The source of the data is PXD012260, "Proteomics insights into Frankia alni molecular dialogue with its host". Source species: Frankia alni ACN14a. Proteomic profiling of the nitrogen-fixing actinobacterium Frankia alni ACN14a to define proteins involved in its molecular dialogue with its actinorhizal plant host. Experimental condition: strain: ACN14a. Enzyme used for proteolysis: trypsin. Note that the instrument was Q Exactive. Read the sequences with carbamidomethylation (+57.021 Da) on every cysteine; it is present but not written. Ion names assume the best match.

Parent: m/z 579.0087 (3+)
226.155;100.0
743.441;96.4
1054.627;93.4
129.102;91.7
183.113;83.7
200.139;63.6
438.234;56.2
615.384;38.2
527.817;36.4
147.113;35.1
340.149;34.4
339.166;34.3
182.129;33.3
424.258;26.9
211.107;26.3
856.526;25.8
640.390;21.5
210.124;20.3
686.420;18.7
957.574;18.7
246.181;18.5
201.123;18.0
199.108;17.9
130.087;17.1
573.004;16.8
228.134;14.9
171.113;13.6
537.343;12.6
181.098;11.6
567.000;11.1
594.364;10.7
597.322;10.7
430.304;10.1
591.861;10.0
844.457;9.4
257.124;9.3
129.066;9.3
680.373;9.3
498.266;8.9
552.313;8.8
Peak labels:
129.066	int(GA)
129.102	y1-H2O
130.087	y1-NH3
147.113	y1
171.113	int(IG)
181.098	int(PT-H2O)
199.108	int(PT)
200.139	a2
210.124	b2-H2O
211.107	b2-NH3
226.155	int(PK)
228.134	b2
246.181	y2
257.124	int(AGQ)
339.166	b3-H2O
340.149	b3-NH3
424.258	int(PKPT)
430.304	y4
438.234	b4-H2O
527.817	y11++
537.343	int(PKPTI)
552.313	b11-NH3++
573.004	prec-H2O+++
591.861	y12++
594.364	int(PKPTIG)
615.384	y6
640.390	y13++
680.373	b14-NH3++
686.420	y7
743.441	y8
856.526	y9
957.574	y10
1054.627	y11
Call: QVEVPKPTIGAGQALVK
Posterior probability: 99%
Not ruled out: none
Formula: C78H135N21O23
Matched intensity: 85%
Bonds covered: 12 of 16
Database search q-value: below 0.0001
Source protein: Oxidoreductase putative phenylacetaldehyde reductase and alcohol dehydrogenase domains (FRAAL2487, Q0RMW0)
Neutral mass: 1734.004 Da